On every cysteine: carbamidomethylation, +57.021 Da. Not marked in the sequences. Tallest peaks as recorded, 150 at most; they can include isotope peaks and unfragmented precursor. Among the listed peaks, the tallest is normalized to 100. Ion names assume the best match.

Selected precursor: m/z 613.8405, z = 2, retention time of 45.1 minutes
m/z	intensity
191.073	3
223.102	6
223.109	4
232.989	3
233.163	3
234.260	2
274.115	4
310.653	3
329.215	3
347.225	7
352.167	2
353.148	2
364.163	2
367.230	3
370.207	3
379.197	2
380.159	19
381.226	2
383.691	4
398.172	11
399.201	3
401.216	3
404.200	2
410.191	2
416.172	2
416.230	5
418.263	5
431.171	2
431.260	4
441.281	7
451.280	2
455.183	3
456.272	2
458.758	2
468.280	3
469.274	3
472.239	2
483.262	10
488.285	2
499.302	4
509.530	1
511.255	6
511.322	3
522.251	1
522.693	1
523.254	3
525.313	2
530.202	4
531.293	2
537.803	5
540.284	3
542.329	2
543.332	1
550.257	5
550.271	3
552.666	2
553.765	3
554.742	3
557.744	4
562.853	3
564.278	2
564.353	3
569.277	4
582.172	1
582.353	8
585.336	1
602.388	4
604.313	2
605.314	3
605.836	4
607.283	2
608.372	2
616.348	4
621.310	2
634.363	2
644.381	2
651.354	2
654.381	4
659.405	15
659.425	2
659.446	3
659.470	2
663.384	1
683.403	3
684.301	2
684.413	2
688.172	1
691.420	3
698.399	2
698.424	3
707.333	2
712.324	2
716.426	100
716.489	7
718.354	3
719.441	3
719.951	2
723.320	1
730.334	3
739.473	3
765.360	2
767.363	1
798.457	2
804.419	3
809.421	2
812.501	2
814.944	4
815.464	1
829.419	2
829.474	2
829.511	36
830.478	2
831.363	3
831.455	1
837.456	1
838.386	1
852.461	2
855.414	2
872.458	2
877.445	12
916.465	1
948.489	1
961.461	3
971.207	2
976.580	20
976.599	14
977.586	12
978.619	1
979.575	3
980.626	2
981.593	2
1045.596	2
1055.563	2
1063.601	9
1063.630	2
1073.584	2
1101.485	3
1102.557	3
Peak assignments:
a2: 223.109
y3-H2O: 329.215
y3: 347.225
b3-H2O: 380.159
b3: 398.172
y4: 418.263
a4: 483.262
b4: 511.255
b5-H2O: 550.271
y6: 602.388
b6-H2O: 607.283
y7: 659.405
y8-H2O: 698.424
y8: 716.426
b8: 809.421
y9-NH3: 812.501
y9: 829.511
y10: 976.580
y10 13C: 977.586
y11-H2O: 1045.596
y11: 1063.601
Rank 1: YSFIGGLAAVTK
Estimated probability: 0.99
Modified residues: none; Molecular formula: C58H91N13O16; Mass error: -3.4 ppm; Share of listed intensity explained: 46%; Cleavages seen: 8 of 11; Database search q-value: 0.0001; Protein: Acyl-[acyl-carrier-protein]--UDP-N-acetylglucosamine O-acyltransferase (lpxA, B8GWR1); Species: Caulobacter vibrioides; Observed mass: 1225.666 Da; Order not fixed by the main ion series: L7-A8, V10-K12

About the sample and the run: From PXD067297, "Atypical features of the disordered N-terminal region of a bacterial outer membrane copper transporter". Biological source: Caulobacter vibrioides NA1000. The sample: strain: NA1000; medium: PYE. Protease for the digest: trypsin. Instrument for these spectra: timsTOF Pro.